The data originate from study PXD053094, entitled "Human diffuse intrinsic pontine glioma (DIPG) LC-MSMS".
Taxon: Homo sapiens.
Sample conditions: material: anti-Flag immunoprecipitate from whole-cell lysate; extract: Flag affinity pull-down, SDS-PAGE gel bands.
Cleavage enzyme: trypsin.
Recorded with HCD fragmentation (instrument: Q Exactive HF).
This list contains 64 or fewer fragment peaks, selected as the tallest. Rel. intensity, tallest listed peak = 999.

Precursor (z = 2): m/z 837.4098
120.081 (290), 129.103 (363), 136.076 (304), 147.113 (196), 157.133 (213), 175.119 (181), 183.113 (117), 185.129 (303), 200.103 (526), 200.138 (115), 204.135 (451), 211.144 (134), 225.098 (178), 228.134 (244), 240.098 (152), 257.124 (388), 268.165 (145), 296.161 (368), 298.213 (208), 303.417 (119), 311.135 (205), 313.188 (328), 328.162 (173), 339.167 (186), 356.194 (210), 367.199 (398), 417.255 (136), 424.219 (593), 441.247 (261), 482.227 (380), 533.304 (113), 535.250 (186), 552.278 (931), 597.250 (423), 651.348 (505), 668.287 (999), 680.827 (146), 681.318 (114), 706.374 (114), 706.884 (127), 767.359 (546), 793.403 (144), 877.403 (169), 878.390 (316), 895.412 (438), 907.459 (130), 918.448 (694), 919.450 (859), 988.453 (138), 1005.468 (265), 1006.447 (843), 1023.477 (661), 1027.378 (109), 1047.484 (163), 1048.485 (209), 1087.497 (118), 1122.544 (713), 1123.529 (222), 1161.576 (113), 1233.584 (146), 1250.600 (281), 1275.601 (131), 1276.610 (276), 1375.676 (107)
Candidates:
- [-18.0106]-ELAQQVQQVADDYGK (0.75)
Observed mass: 1672.805 Da
Peak labels: {"y1": 147.113, "y2": 204.135, "y3": 367.199, "y4": 482.227, "y5": 597.250, "y6": 668.287, "y7": 767.359, "y8": 895.412, "y9": 1023.477, "y10": 1122.544, "y11": 1250.600, "b3": 296.161, "b4": 424.219, "b5": 552.278, "b6": 651.348, "b8": 907.459, "y1-H2O": 129.103, "y8-H2O": 877.403, "y8-NH3": 878.390, "y9-H2O": 1005.468, "y9-NH3": 1006.447, "y11-NH3": 1233.584, "y12-H2O(2+)": 680.827, "y12-NH3(2+)": 681.318, "b5-NH3": 535.250, "a3": 268.165, "internal LA-CO": 157.133, "internal LA": 185.129, "internal AQ": 200.103, "internal QV-CO": 200.138, "internal QV": 228.134, "internal QQ": 257.124, "internal LAQ": 313.188, "internal AQQ": 328.162, "internal QQV": 356.194, "internal LAQQ": 441.247, "immonium Y": 136.076}